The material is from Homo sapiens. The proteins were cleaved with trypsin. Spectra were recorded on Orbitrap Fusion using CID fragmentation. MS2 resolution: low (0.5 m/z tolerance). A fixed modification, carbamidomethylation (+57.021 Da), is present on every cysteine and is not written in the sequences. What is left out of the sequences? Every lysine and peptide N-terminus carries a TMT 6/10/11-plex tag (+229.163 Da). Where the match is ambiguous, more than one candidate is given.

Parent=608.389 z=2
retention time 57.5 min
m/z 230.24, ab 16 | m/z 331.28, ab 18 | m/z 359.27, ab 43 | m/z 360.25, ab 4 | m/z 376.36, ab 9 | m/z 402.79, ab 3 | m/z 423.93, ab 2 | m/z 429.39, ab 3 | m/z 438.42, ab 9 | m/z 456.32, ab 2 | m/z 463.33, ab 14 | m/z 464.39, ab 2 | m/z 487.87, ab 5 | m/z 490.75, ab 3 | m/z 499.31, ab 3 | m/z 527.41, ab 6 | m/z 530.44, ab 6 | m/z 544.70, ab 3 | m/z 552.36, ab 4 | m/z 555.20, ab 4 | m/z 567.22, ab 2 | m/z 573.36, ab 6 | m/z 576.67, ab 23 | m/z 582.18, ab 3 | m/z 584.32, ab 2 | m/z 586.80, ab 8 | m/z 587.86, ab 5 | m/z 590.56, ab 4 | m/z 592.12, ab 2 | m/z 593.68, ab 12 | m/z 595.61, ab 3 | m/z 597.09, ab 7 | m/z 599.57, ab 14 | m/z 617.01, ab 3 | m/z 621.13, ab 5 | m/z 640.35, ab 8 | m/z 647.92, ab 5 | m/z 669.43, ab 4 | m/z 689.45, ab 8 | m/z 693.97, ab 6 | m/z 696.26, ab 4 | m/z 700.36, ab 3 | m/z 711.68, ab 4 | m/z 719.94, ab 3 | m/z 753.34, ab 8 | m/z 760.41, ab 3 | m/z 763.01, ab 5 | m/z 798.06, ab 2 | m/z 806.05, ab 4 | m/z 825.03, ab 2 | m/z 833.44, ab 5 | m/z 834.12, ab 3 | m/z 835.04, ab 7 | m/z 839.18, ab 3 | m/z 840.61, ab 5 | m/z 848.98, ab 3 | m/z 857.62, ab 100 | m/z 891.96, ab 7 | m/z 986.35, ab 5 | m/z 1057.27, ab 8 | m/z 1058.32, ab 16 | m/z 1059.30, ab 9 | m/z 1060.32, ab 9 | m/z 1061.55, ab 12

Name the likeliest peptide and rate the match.
EPALLSK
Match confidence: 0.99

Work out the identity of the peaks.
376.36 y1 | 463.33 y2 | 576.67 y3 | 689.45 y4 | 857.62 y6 | 359.27 b1 | 456.32 b2 | 527.41 b3 | 640.35 b4 | 438.42 b2-H2O | 331.28 a1 | 499.31 a3 | 599.57 precursor-H2O²⁺ | 360.25 b1 isotope | 464.39 y2 isotope

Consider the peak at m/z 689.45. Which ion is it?
Identity of m/z 689.45: y4 - the last 4 residues (LLSK), charge 1+.

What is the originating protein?
Helicase-like transcription factor (HLTF, Q14527), residues 517 to 523.